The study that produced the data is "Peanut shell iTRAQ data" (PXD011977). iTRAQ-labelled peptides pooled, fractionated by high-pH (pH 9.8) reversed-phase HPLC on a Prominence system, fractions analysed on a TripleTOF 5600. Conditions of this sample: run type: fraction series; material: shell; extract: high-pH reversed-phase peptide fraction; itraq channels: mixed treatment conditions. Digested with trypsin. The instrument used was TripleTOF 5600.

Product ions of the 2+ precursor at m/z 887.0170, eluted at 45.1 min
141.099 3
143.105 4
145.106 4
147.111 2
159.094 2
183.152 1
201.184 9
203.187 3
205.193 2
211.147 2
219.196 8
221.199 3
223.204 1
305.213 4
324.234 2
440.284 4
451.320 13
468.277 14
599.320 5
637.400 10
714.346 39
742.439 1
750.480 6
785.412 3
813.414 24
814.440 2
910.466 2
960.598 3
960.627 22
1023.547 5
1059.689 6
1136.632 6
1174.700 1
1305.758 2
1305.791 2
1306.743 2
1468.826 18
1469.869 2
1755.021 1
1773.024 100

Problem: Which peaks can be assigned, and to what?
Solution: 451.32: y1; 637.40: y2; 750.48: y3; 960.63: y5; 1059.69: y6; 1305.76: y8; 468.28: b1; 599.32: b2; 714.35: b3; 813.41: b4; 910.47: b5; 1023.55: b6; 1136.63: b7; 440.28: a1; 1773.02: prec; 159.09: immonium W; 305.21: whole tag

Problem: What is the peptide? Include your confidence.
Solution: (itraq8)-YMDVPILWK(itraq8) - 99%